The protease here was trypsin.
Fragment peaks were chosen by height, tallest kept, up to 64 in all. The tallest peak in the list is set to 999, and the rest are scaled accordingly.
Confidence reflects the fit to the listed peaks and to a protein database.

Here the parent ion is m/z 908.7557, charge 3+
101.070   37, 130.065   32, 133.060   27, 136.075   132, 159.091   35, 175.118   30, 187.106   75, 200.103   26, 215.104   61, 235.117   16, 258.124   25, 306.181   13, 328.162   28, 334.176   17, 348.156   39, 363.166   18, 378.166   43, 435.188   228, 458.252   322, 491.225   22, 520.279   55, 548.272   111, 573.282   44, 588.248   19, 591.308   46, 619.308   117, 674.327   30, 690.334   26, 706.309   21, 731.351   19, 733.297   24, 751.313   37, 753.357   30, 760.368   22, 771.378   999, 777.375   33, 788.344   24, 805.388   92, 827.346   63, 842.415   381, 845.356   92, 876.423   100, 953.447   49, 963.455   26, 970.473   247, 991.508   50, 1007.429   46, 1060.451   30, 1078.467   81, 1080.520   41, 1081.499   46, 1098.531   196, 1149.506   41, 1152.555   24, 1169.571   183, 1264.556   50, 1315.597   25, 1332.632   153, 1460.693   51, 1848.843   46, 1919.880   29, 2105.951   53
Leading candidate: DVYGIAWASN[+0.9840]WQYAQQAPTDPWR, 98%
Modifications: deamidation on N10; Precursor error: +1.8 ppm; Matched intensity: 83%; Bonds covered: 19 of 22; Order not fixed by the main ion series: D1-V2, N10-W11, P21-W22
Matched peaks:
175.118	y1
458.252	y3
573.282	y4
674.327	y5
771.378	y6
842.415	y7
970.473	y8
1098.531	y9
1169.571	y10
1332.632	y11
1460.693	y12
1848.843	y15
1919.880	y16
2105.951	y17
215.104	b2
378.166	b3
435.188	b4
548.272	b5
619.308	b6
805.388	b7
876.423	b8
963.455	b9
1264.556	b11
953.447	y8-NH3
1080.520	y9-H2O
1081.499	y9-NH3
1315.597	y11-NH3
187.106	a2
520.279	a5
200.103	internal AQ
258.124	internal AW
328.162	internal AQQ
334.176	internal YGI
363.166	internal QYA
491.225	internal QYAQ
101.070	imm. Q
136.075	imm. Y
159.091	imm. W